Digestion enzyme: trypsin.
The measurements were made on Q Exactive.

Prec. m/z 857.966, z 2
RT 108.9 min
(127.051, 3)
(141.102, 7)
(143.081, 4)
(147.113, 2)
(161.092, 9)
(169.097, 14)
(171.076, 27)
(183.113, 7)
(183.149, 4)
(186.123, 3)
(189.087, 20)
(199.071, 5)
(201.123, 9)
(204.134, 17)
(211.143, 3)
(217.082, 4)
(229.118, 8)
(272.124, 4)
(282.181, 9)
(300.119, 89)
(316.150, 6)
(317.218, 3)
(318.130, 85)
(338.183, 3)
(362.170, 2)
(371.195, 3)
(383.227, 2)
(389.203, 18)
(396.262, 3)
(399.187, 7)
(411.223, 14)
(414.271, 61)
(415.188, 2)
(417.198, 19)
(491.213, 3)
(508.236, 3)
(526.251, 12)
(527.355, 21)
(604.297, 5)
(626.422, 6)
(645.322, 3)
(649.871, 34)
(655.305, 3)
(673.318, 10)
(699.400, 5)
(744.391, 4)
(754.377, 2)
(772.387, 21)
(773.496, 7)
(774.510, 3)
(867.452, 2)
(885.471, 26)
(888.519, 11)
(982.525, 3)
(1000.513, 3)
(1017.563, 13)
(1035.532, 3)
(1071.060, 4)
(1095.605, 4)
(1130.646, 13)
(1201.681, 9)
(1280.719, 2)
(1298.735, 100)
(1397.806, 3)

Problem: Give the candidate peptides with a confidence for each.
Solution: TSEVPALEDFVLPIGK - confident, 99%

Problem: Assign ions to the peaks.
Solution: 141.10 is internal PA-CO, 147.11 is y1, 161.09 is a2, 169.10 is internal PA, 171.08 is b2-H2O, 183.15 is internal LP-CO, 186.12 is y2-H2O, 189.09 is b2, 199.07 is internal SE-H2O, 201.12 is internal EV-CO, 204.13 is y2, 211.14 is internal LP, 217.08 is internal SE, 229.12 is internal EV, 282.18 is internal PAL, 300.12 is b3-H2O, 316.15 is internal SEV, 317.22 is y3, 318.13 is b3, 362.17 is internal DFV, 389.20 is a4, 396.26 is y4-H2O, 399.19 is b4-H2O, 411.22 is internal PALE, 414.27 is y4, 417.20 is b4, 491.21 is internal EDFV, 526.25 is internal PALED, 527.36 is y5, 626.42 is y6, 649.87 is y12++, 673.32 is internal PALEDF, 699.40 is y13++, 773.50 is y7, 888.52 is y8, 1017.56 is y9, 1130.65 is y10, 1201.68 is y11, 1280.72 is y12-H2O, 1298.74 is y12, 1397.81 is y13

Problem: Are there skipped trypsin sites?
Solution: It has none.